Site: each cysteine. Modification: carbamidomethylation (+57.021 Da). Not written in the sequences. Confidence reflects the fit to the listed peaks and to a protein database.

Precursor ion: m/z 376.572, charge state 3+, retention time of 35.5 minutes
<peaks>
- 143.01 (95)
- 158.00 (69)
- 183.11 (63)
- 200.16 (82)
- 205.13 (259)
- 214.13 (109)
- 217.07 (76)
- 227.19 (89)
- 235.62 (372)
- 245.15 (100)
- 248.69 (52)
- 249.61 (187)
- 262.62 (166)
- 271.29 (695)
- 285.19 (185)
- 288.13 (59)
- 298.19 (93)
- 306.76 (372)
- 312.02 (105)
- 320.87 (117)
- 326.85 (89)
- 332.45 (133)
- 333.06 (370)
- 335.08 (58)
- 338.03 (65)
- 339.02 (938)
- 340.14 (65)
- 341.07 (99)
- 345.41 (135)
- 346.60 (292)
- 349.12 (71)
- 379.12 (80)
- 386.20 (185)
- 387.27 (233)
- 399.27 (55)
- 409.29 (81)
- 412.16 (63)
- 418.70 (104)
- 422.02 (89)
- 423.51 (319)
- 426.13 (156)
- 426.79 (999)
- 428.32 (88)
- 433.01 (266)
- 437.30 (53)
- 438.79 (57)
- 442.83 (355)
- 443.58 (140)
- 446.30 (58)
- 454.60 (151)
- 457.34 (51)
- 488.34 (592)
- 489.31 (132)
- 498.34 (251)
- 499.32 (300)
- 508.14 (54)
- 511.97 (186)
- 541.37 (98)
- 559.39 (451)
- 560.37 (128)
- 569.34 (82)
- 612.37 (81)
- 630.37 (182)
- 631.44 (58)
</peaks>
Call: RAKAAAATVRL
Est. probability: 0.99
Modified residues: none | Elemental formula: C48H90N18O13 | Theoretical neutral mass: 1126.6935 Da | Explained intensity: 28% | Bond coverage: 6 of 10 | Organism: Schizosaccharomyces pombe | Precursor neutral mass: 1126.694 Da | Order taken from the database: R1-A5
Interpreted peaks: a2 at 200.16; b4²⁺ or b7³⁺ at 214.13; b5²⁺ at 249.61; b6²⁺ at 285.19; y2 at 288.13; b7²⁺ at 320.87; b10³⁺ at 333.06; y3 at 387.27; a4 at 399.27; b4-H2O at 409.29; y4 at 488.34; y4 isotope at 489.31; b5 at 498.34; y5 at 559.39; y5 isotope at 560.37; b6 at 569.34; y6 at 630.37; y6 isotope at 631.44

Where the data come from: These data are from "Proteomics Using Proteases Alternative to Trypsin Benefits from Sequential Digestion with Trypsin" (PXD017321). The sample under study is from Schizosaccharomyces pombe OY26. Experimental condition: strain: oy26; material: whole cell lysate; extract: in-gel digest with AspN. Digestion enzyme: Asp-N. Recorded with CID fragmentation (instrument: LTQ Orbitrap Elite). Fragments were measured at unit resolution, so match them within 0.5 m/z.